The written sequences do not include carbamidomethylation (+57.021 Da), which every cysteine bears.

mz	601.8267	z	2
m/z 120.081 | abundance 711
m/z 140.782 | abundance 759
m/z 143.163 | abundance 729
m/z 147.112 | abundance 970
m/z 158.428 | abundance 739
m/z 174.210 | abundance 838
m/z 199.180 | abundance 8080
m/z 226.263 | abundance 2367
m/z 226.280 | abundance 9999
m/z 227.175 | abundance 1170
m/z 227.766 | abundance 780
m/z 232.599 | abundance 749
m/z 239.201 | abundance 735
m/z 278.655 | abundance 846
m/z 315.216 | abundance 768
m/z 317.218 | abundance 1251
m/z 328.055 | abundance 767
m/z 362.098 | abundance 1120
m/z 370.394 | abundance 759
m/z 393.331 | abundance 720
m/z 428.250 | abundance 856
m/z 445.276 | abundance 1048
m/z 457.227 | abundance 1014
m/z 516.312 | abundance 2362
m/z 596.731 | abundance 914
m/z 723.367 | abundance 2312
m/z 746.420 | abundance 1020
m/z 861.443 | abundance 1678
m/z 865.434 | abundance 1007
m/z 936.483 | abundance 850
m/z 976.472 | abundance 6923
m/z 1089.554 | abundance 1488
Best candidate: LIDDMVAQGLK (confidence 99%)
Modifications: none
Elemental formula: C52H91N13O17S
Calculated mass: 1201.6377 Da
Error: +1.0 ppm
Bonds covered: 8 of 10
From protein: Isocitrate dehydrogenase [NADP] (CHLRE_04g214500v5, A0A2K3DTT8)
Residues: 280-290
Order taken from the database: M5-V6, G9-L10
Ion assignments:
m/z 120.081 | abundance 711 | label n/a
m/z 140.782 | abundance 759 | label n/a
m/z 143.163 | abundance 729 | label n/a
m/z 147.112 | abundance 970 | label y_1
m/z 158.428 | abundance 739 | label n/a
m/z 174.210 | abundance 838 | label n/a
m/z 199.180 | abundance 8080 | label a_2
m/z 226.263 | abundance 2367 | label n/a
m/z 226.280 | abundance 9999 | label n/a
m/z 227.175 | abundance 1170 | label b_2
m/z 227.766 | abundance 780 | label n/a
m/z 232.599 | abundance 749 | label n/a
m/z 239.201 | abundance 735 | label n/a
m/z 278.655 | abundance 846 | label n/a
m/z 315.216 | abundance 768 | label n/a
m/z 317.218 | abundance 1251 | label y_3
m/z 328.055 | abundance 767 | label n/a
m/z 362.098 | abundance 1120 | label int DDM
m/z 370.394 | abundance 759 | label n/a
m/z 393.331 | abundance 720 | label n/a
m/z 428.250 | abundance 856 | label y_4-NH3
m/z 445.276 | abundance 1048 | label y_4
m/z 457.227 | abundance 1014 | label b_4
m/z 516.312 | abundance 2362 | label y_5
m/z 596.731 | abundance 914 | label n/a
m/z 723.367 | abundance 2312 | label n/a
m/z 746.420 | abundance 1020 | label y_7
m/z 861.443 | abundance 1678 | label y_8
m/z 865.434 | abundance 1007 | label n/a
m/z 936.483 | abundance 850 | label n/a
m/z 976.472 | abundance 6923 | label y_9
m/z 1089.554 | abundance 1488 | label y_10

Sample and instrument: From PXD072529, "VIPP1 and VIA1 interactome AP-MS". Species listed for the study: Synechocystis sp. PCC 6803 and Chlamydomonas reinhardtii. Sample details: extract: co-immunoprecipitation eluate, in-gel trypsin digest. Protease used: trypsin. Dissociation method: HCD.